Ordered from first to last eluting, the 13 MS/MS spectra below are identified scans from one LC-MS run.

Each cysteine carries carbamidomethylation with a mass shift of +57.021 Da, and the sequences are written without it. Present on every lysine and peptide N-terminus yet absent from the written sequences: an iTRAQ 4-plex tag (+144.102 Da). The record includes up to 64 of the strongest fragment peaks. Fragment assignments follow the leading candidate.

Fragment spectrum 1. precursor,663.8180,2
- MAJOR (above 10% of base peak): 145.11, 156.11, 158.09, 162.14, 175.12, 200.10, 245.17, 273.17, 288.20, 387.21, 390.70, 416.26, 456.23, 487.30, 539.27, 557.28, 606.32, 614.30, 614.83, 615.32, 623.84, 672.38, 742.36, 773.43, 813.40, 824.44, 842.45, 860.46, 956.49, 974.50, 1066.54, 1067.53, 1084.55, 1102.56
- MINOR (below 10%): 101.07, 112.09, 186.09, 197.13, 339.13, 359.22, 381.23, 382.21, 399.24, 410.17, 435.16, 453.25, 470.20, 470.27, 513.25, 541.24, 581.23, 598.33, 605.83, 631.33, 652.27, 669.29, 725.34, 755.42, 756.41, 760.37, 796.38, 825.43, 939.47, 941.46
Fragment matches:
101.07 → imm Q
112.09 → imm R-NH3
145.11 → whole tag
158.09 → y1-NH3
175.12 → y1
186.09 → int(GQ)
200.10 → int(QA)
245.17 → a1
273.17 → b1
288.20 → y2
359.22 → a2
387.21 → b2
399.24 → y3-NH3
416.26 → y3
456.23 → b3-H3PO4
470.27 → y4-NH3
487.30 → y4
557.28 → b4-H3PO4
598.33 → y5-NH3
614.30 → b5-H3PO4
614.83 → p-H3PO4^2+
615.32 → p-H3PO4^2+ isotope
672.38 → y6
742.36 → b6-H3PO4
755.42 → y7-H2O
756.41 → y7-NH3
773.43 → y7
813.40 → b7-H3PO4
842.45 → y8-H3PO4
941.46 → b8-H3PO4
956.49 → y9-H3PO4
Putative IDs:
#1 QNS[Phospho]TGQAQIR - good
Modified residues: phosphorylation on S3 | Theoretical neutral mass: 1325.6211 Da | Share of listed intensity explained: 66% | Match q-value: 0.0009 | Protein match: Ras GTPase-activating protein nGAP (RASAL2, Q9UJF2) | Protein positions: 862-871 | Taxon: Homo sapiens | Order taken from the database: G5-Q6

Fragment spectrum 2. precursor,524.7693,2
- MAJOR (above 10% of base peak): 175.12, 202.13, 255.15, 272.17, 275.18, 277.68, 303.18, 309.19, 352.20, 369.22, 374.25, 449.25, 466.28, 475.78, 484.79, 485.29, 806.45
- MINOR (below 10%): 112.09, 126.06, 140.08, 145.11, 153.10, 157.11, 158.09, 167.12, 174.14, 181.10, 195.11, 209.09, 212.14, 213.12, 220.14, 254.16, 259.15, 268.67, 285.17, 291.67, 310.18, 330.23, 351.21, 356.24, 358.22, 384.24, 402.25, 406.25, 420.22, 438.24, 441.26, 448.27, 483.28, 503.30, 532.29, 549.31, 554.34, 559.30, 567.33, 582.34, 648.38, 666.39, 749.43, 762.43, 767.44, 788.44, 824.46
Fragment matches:
112.09 → imm R-NH3
145.11 → whole tag
157.11 → y1-H2O
158.09 → y1-NH3
167.12 → int(PP-CO)
174.14 → a1
175.12 → y1
195.11 → int(PP)
202.13 → b1
254.16 → y2-H2O
255.15 → y2-NH3
272.17 → y2
275.18 → a2
285.17 → b2-H2O
303.18 → b2
351.21 → y3-H2O
352.20 → y3-NH3
369.22 → y3
374.25 → a3
384.24 → b3-H2O
402.25 → b3
448.27 → y4-H2O
449.25 → y4-NH3
466.28 → y4
475.78 → p-H3PO4^2+
485.29 → b4-H3PO4
549.31 → y5-H3PO4
582.34 → b5-H3PO4
648.38 → y6-H3PO4
749.43 → y7-H3PO4
Putative IDs:
#1 GTVT[Phospho]PPPR - firm
Modified residues: phosphorylation on T4 | Theoretical neutral mass: 1047.5236 Da | Share of listed intensity explained: 71% | Protein match: Tyrosine-protein kinase ABL1 (ABL1, P00519) | Protein positions: 778-785 | Taxon: Homo sapiens | Order taken from the database: none

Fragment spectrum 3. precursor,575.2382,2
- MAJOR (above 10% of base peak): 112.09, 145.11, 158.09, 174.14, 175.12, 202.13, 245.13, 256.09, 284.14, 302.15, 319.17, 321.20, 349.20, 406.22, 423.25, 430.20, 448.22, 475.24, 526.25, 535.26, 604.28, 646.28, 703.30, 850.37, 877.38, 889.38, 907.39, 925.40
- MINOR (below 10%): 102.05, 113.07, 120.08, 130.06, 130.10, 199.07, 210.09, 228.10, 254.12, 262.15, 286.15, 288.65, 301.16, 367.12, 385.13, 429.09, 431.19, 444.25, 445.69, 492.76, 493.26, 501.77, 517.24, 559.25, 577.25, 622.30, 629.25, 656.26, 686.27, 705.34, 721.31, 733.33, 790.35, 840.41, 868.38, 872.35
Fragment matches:
102.05 → imm E
112.09 → imm R-NH3
120.08 → imm F
145.11 → whole tag
158.09 → y1-NH3
174.14 → a1
175.12 → y1
202.13 → b1
245.13 → y2-NH3
262.15 → y2
301.16 → y3-H2O
302.15 → y3-NH3
319.17 → y3
321.20 → a2
349.20 → b2
406.22 → b3
430.20 → y4-H2O
431.19 → y4-NH3
448.22 → y4
475.24 → b4-H3PO4
526.25 → p-H3PO4^2+
559.25 → y5-H2O
604.28 → b5-H3PO4
646.28 → y6-H3PO4
703.30 → y7-H3PO4
733.33 → b6-H3PO4
790.35 → b7-H3PO4
850.37 → y8-H3PO4
877.38 → b8-H3PO4
Putative IDs:
#1 GFGS[Phospho]EEGSR - firm
Modified residues: phosphorylation on S4 | Theoretical neutral mass: 1148.4621 Da | Share of listed intensity explained: 66% | Protein match: RNA-binding protein 8A (RBM8A, Q9Y5S9) | Protein positions: 39-47 | Taxon: Homo sapiens | Order taken from the database: S4-E5

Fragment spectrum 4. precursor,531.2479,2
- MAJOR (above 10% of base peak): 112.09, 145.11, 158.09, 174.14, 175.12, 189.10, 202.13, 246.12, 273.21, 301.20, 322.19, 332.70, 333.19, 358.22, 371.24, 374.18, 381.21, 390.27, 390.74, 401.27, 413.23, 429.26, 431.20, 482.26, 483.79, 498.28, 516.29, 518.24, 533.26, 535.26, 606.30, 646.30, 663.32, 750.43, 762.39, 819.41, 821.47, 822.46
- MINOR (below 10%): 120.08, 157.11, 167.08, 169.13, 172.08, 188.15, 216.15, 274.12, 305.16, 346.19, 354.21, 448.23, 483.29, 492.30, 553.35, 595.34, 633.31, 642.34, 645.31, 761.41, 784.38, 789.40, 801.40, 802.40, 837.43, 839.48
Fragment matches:
112.09 → imm R-NH3
120.08 → imm F
145.11 → whole tag
157.11 → y1-H2O
158.09 → y1-NH3
174.14 → a1
175.12 → y1
202.13 → b1
273.21 → a2
301.20 → b2
305.16 → y2-NH3
322.19 → y2
358.22 → b3
401.27 → a4
429.26 → b4
448.23 → y4-H3PO4
482.26 → p-H3PO4^2+
516.29 → b5
535.26 → y5-H3PO4
606.30 → y6-H3PO4
642.34 → b7-H3PO4
663.32 → y7-H3PO4
762.39 → y8-H3PO4
789.40 → b8-H3PO4
Putative IDs:
#1 GVGASGS[Phospho]FR - firm
Modified residues: phosphorylation on S7 | Theoretical neutral mass: 1060.4825 Da | Share of listed intensity explained: 57% | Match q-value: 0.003 | Protein match: Histone H1.0 (H1-0, P07305) | Protein positions: 86-94 | Taxon: Homo sapiens | Order taken from the database: G6-S7

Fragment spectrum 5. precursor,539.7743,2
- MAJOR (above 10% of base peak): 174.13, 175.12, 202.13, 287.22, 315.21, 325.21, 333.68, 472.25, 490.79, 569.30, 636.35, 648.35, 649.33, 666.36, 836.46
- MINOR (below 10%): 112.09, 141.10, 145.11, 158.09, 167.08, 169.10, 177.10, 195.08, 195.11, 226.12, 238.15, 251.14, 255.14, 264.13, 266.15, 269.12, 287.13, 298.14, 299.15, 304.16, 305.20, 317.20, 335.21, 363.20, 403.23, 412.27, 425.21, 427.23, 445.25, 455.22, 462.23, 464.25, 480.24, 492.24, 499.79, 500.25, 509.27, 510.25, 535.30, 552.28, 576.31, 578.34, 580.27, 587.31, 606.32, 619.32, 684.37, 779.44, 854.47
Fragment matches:
112.09 → imm R-NH3
145.11 → whole tag
158.09 → y1-NH3
174.13 → a1
175.12 → y1
195.11 → int(PP)
202.13 → b1
287.13 → y2-NH3
287.22 → a2
304.16 → y2
315.21 → b2
333.68 → y6-H3PO4^2+
403.23 → y3
412.27 → b3
472.25 → y4-H3PO4
490.79 → p-H3PO4^2+
569.30 → y5-H3PO4
578.34 → b5-H3PO4
666.36 → y6-H3PO4
779.44 → y7-H3PO4
Putative IDs:
#1 GLPPS[Phospho]VER - firm
Modified residues: phosphorylation on S5 | Theoretical neutral mass: 1077.5342 Da | Share of listed intensity explained: 63% | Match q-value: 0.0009 | Protein match: RNA binding motif protein, X-linked-like-1 (RBMXL1, Q96E39) | Protein positions: 347-354 | Taxon: Homo sapiens | Order taken from the database: P4-S5

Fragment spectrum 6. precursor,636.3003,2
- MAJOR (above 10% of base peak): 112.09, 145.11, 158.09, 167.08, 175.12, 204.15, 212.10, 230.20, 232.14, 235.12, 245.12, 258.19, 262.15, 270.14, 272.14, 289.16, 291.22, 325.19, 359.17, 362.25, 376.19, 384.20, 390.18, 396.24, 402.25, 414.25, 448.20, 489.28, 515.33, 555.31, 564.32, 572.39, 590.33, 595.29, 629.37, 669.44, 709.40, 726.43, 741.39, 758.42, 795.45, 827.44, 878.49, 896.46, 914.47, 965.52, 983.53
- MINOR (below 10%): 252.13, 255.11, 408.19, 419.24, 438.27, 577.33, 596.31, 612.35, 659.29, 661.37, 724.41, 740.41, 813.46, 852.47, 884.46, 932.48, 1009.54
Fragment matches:
112.09 → imm R-NH3
145.11 → whole tag
158.09 → y1-NH3
175.12 → y1
204.15 → a1
232.14 → b1
272.14 → y2-NH3
289.16 → y2
325.19 → int(PNL)
402.25 → y3
438.27 → int(PNLL)
448.20 → b3-H3PO4
515.33 → y4
612.35 → y5-NH3
629.37 → y5
659.29 → b5-H3PO4
709.40 → y6-NH3
726.43 → y6
795.45 → y7-H3PO4
Putative IDs:
#1 SM[Oxidation]S[Phospho]PNLLNR - good
Modified residues: oxidation on M2 and phosphorylation on S3 | Theoretical neutral mass: 1270.5863 Da | Share of listed intensity explained: 40% | Protein match: Meiosis regulator and mRNA stability factor 1 (MARF1, Q9Y4F3) | Protein positions: 758-766 | Taxon: Homo sapiens | Order taken from the database: M2-S3

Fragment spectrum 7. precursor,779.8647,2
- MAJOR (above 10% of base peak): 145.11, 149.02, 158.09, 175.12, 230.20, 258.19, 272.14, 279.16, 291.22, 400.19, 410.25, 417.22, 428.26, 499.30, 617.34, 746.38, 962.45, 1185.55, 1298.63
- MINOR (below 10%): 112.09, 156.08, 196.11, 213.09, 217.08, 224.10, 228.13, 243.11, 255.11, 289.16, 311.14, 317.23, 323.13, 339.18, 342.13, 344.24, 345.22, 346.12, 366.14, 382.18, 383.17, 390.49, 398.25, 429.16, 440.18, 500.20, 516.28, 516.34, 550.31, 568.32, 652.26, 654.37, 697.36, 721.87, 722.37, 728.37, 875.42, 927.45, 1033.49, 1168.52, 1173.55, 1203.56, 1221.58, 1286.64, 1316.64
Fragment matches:
112.09 → imm R-NH3
145.11 → whole tag
158.09 → y1-NH3
175.12 → y1
217.08 → int(SE)
228.13 → int(VQ)
230.20 → a1
243.11 → int(QN)
258.19 → b1
272.14 → y2-NH3
289.16 → y2
317.23 → a2
345.22 → b2
346.12 → int(SEE)
400.19 → y3-NH3
417.22 → y3
428.26 → b3-H3PO4
499.30 → b4-H3PO4
617.34 → y5
728.37 → y6-H2O
746.38 → y6
875.42 → y7
962.45 → y8
1033.49 → y9
1203.56 → y11-H3PO4
1286.64 → b11-H3PO4
Putative IDs:
#1 LST[Phospho]ASEETVQNR - firm
Modified residues: phosphorylation on T3 | Theoretical neutral mass: 1557.7158 Da | Share of listed intensity explained: 62% | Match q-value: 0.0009 | Protein match: WD repeat-containing protein 62 (WDR62, O43379) | Protein positions: 48-59 | Taxon: Homo sapiens | Order taken from the database: T8-V9

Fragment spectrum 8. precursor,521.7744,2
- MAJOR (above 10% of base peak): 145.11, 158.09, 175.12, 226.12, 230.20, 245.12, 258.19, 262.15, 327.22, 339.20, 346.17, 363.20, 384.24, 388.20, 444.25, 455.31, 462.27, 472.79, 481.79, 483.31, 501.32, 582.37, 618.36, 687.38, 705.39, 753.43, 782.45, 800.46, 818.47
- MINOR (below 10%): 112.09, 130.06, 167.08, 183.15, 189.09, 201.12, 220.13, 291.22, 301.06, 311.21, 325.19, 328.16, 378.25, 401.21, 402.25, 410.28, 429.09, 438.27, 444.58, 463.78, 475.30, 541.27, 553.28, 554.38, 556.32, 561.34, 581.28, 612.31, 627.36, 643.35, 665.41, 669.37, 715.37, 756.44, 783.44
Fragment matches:
112.09 → imm R-NH3
145.11 → whole tag
158.09 → y1-NH3
175.12 → y1
189.09 → int(TS)
201.12 → int(VT)
230.20 → a1
245.12 → y2-NH3
258.19 → b1
262.15 → y2
327.22 → b2-H3PO4
346.17 → y3-NH3
363.20 → y3
384.24 → b3-H3PO4
444.25 → y4-H2O
462.27 → y4
472.79 → p-H3PO4^2+
483.31 → b4-H3PO4
553.28 → a4
561.34 → y5
581.28 → b4
582.37 → b5-H3PO4
618.36 → y6
687.38 → y7-H3PO4
Putative IDs:
#1 LS[Phospho]GVVTSR - firm
Modified residues: phosphorylation on S2 | Theoretical neutral mass: 1041.5342 Da | Share of listed intensity explained: 57% | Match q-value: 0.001 | Protein match: Ladinin-1 (LAD1, O00515) | Protein positions: 467-474 | Taxon: Homo sapiens | Order taken from the database: none

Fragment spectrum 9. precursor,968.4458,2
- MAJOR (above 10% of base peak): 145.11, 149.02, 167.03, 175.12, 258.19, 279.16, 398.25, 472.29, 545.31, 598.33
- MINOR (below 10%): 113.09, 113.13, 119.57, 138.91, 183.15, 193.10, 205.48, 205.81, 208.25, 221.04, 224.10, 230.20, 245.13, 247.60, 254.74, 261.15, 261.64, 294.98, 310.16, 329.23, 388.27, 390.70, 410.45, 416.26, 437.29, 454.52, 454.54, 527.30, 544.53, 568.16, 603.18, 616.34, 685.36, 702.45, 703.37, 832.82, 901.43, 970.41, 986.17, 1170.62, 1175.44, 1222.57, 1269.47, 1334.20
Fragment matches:
145.11 → whole tag
175.12 → y1
230.20 → a1
245.13 → y2-NH3
258.19 → b1
329.23 → b2
388.27 → a3
398.25 → b3-H2O
416.26 → b3
472.29 → y4
527.30 → b4-H2O
545.31 → b4
598.33 → b5-H2O
616.34 → b5
685.36 → b6-H2O
703.37 → b6
901.43 → y9-H3PO4
1222.57 → b11-H2O
Putative IDs:
#1 IASEASFSSSEGS[Phospho]PLSR - good
Modified residues: phosphorylation on S13 | Theoretical neutral mass: 1934.8745 Da | Share of listed intensity explained: 39% | Protein match: Centrosomal protein kizuna (KIZ, Q2M2Z5) | Protein positions: 611-627 | Taxon: Homo sapiens | Order taken from the database: F7-S13, P14-S16

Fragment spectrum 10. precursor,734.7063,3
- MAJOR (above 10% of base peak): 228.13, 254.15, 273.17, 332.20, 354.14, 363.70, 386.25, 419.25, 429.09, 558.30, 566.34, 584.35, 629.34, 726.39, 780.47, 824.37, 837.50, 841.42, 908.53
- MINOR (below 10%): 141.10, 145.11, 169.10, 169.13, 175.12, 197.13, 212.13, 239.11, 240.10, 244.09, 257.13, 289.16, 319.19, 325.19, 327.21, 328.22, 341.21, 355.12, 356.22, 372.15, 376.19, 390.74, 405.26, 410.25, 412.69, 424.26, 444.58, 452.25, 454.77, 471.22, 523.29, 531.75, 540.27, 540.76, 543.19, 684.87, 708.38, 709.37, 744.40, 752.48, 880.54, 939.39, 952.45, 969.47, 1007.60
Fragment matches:
141.10 → int(PA-CO)
145.11 → whole tag
169.10 → int(PA)
169.13 → int(PV-CO)
175.12 → y1
197.13 → int(PV)
228.13 → int(VQ)
244.09 → int(QD)
254.15 → int(PVG)
257.13 → int(QQ)
273.17 → b1
289.16 → y2
325.19 → int(PVGA)
363.70 → y7-H3PO4^2+
372.15 → int(QQD)
376.19 → y3
386.25 → b2
412.69 → y7^2+
424.26 → int(PVGAV)
452.25 → int(PTPVG)
471.22 → int(VQQD)
523.29 → int(PTPVGA)
543.19 → y4
558.30 → y5-H3PO4
566.34 → b4-H2O
584.35 → b4
629.34 → y6-H3PO4
726.39 → y7-H3PO4
752.48 → a6
780.47 → b6
824.37 → y7
837.50 → b7
841.42 → y8-H3PO4
880.54 → a8
908.53 → b8
939.39 → y8
969.47 → y9-H3PO4
1007.60 → b9
Putative IDs:
#1 QLPTPVGAVQQDPALS[Phospho]SNR - good
#2 QLPTPVGAVQQDPALSS[Phospho]NR - speculative
The doubt is over which residue is modified.
Modified residues: phosphorylation on S16 | Theoretical neutral mass: 2201.0963 Da | Share of listed intensity explained: 71% | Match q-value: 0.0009 | Protein match: Casein kinase I isoform gamma-3 (CSNK1G3, Q9Y6M4) | Protein positions: 329-347 | Taxon: Homo sapiens | Order taken from the database: P3-T4, P5-V6, P13-L15

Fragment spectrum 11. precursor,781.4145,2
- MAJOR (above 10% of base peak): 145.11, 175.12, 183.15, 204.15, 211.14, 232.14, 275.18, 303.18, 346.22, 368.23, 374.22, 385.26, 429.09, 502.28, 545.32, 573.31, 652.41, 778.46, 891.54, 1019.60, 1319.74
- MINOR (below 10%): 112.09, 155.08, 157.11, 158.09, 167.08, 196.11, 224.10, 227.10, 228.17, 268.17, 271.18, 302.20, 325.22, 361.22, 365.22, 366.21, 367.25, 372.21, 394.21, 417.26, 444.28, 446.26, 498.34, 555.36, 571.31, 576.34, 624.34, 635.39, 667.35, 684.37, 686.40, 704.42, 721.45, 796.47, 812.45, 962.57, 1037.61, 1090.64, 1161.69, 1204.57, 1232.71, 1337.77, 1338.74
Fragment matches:
112.09 → imm R-NH3
145.11 → whole tag
155.08 → int(PG)
157.11 → y1-H2O
158.09 → y1-NH3
175.12 → y1
183.15 → int(LP-CO)
204.15 → a1
211.14 → int(LP)
232.14 → b1
268.17 → int(PGL)
271.18 → y2-NH3
275.18 → a2
303.18 → b2
346.22 → a3
361.22 → y7-H3PO4^2+
365.22 → int(PGLP)
367.25 → y3-H2O
368.23 → y3-NH3
374.22 → b3
385.26 → y3
498.34 → y4
502.28 → b5
545.32 → a6
555.36 → y5
573.31 → b6
635.39 → y6-NH3
652.41 → y6
686.40 → b7
778.46 → y8-H3PO4
812.45 → b9-H3PO4
891.54 → y9-H3PO4
962.57 → y10-H3PO4
1019.60 → y11-H3PO4
1090.64 → y12-H3PO4
1232.71 → y14-H3PO4
Putative IDs:
#1 SAAAGALGS[Phospho]PGLPLR - firm
Modified residues: phosphorylation on S9 | Theoretical neutral mass: 1560.8147 Da | Share of listed intensity explained: 83% | Protein match: Liprin-alpha-3 (PPFIA3, O75145) | Protein positions: 1156-1170 | Taxon: Homo sapiens | Order taken from the database: A4-G5, G8-S9, P13-L14

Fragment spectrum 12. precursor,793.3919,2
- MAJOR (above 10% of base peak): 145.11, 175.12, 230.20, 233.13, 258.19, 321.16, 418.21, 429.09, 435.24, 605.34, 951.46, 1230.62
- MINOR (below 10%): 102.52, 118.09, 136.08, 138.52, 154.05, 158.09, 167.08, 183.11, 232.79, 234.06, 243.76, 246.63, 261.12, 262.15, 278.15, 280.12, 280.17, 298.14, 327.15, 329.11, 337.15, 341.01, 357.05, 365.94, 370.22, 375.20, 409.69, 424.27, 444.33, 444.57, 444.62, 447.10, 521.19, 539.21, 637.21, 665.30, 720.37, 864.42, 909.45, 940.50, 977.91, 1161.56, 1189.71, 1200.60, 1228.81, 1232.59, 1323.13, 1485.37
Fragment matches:
136.08 → imm Y
145.11 → whole tag
158.09 → y1-NH3
175.12 → y1
230.20 → a1
233.13 → int(PY-CO)
258.19 → b1
261.12 → int(PY)
321.16 → y2-NH3
418.21 → y3-NH3
424.27 → b3-H3PO4
435.24 → y3
605.34 → y5
720.37 → y6
864.42 → y8
951.46 → y9
Putative IDs:
#1 LPS[Phospho]LSGSDGIPYR - good
Modified residues: phosphorylation on S3 | Theoretical neutral mass: 1584.7671 Da | Share of listed intensity explained: 60% | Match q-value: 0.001 | Protein match: Ephrin type-A receptor 1 (EPHA1, P21709) | Protein positions: 904-916 | Taxon: Homo sapiens | Order taken from the database: P2-L4, G6-S7, G9-I10, P11-Y12

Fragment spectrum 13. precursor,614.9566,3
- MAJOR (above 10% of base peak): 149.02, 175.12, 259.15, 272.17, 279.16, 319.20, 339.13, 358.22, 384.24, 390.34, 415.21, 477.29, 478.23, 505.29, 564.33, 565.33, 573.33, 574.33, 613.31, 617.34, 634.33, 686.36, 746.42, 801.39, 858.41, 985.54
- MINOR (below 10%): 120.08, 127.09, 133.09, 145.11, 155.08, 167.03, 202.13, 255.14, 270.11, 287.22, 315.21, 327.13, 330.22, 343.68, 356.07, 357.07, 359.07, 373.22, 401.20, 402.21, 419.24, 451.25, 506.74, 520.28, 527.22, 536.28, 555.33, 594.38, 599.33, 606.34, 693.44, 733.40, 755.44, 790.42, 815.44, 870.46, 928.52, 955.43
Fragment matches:
120.08 → imm F
127.09 → int(GP-CO)
145.11 → whole tag
155.08 → int(GP)
175.12 → y1
255.14 → y2-NH3
259.15 → b1
270.11 → int(PGD)
272.17 → y2
327.13 → int(GPGD)
330.22 → a2
343.68 → y6-H3PO4^2+
358.22 → b2
401.20 → y7-H3PO4^2+
402.21 → y3-NH3
419.24 → y3
477.29 → a3
478.23 → y9-H3PO4^2+
505.29 → b3
506.74 → y10-H3PO4^2+
520.28 → y4
527.22 → y9^2+
599.33 → y5-H2O
606.34 → a4
617.34 → y5
634.33 → b4
686.36 → y6-H3PO4
733.40 → b5
790.42 → b6
801.39 → y7-H3PO4
858.41 → y8-H3PO4
Putative IDs:
#1 NVFEVGPGDS[Phospho]PTFPR - firm
Modified residues: phosphorylation on S10 | Theoretical neutral mass: 1841.8471 Da | Share of listed intensity explained: 49% | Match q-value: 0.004 | Protein match: Mitogen-activated protein kinase kinase kinase 11 (MAP3K11, Q16584) | Protein positions: 515-529 | Taxon: Homo sapiens | Order taken from the database: P7-S10

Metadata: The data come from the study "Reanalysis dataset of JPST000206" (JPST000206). Taxonomy: Homo sapiens. Sample details: strain: HCT116; material: cells; extract: IMAC phosphopeptide enrichment; itraq mix: metastatic clone (116, 117) and non-metastatic parent clone (114, 115). Proteins were subjected to digestion with trypsin. Analysis was carried out on LTQ Orbitrap Velos.